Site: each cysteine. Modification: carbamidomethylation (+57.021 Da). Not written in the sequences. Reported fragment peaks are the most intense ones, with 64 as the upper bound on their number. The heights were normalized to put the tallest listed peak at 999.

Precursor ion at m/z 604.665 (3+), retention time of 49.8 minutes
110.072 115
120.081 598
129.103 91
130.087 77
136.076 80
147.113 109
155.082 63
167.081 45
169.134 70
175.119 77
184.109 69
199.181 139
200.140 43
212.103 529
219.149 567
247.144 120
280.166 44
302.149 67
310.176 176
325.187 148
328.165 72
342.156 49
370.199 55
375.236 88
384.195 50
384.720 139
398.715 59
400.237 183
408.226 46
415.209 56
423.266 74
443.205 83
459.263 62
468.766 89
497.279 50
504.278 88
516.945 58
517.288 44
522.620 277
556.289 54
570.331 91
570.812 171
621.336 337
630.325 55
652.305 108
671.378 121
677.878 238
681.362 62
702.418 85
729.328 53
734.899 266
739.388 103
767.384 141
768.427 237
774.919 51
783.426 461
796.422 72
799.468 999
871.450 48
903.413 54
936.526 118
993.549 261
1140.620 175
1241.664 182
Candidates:
1. FVPNITFGHPVVESLR (prob. 99%)
Mods: none | Elemental formula: C85H130N22O22 | Calculated mass: 1810.9730 Da | Share of listed intensity explained: 70% | Backbone bonds with an ion: 12 of 15 | Neutral mass: 1810.973 Da | Order not fixed by the main ion series: F1-V2, S14-L15
What each peak is: 110.072 [immonium H] | 120.081 [immonium F] | 175.119 [y1] | 184.109 [int(PN-CO)] | 212.103 [int(PN)] | 219.149 [a2] | 247.144 [b2] | 325.187 [int(PNI)] | 342.156 [int(FGH)] | 375.236 [y3] | 400.237 [y7^2] | 443.205 [int(TFGH)] | 468.766 [y8^2] | 497.279 [y9^2] | 504.278 [y4] | 522.620 [y14^3] | 570.812 [y10^2] | 621.336 [y11^2] | 630.325 [int(PNITFG)] | 677.878 [y12^2] | 702.418 [y6] | 734.899 [y13^2] | 774.919 [y14-NH3^2] | 783.426 [y14^2] | 799.468 [y7] | 936.526 [y8] | 993.549 [y9] | 1140.620 [y10] | 1241.664 [y11]

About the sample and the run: Species sampled: Homo sapiens. Fragmentation by HCD.